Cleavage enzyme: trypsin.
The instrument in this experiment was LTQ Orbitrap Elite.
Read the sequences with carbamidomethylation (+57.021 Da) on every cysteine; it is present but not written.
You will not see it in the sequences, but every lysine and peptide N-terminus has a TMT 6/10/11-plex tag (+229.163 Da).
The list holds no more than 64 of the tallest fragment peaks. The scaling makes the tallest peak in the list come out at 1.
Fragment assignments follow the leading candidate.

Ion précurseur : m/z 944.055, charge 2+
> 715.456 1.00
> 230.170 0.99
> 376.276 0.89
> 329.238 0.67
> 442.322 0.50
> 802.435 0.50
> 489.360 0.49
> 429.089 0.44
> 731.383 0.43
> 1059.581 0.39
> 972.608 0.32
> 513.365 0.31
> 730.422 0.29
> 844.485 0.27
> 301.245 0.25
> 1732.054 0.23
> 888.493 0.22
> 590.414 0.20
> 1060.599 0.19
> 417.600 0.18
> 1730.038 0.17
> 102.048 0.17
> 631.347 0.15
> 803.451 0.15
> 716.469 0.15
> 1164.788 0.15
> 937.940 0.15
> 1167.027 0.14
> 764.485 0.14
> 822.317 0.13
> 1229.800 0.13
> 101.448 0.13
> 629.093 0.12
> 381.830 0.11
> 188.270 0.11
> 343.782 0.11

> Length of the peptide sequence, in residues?
Residue count: 13.

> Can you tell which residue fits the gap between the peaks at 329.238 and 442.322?
The residue matching the gap of 113.084 is leucine or isoleucine (L/I), residue mass 113.084.

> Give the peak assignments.
  376.276 y(1)
  489.360 y(2)
  715.456 y(4)
  972.608 y(7)
  329.238 b(1)
  442.322 b(2)
  513.365 b(3)
  802.435 b(5)
  1059.581 b(8)
  301.245 a(1)
  230.170 tag ion

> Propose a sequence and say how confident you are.
  VIACELGSLPELK: very strong, 99%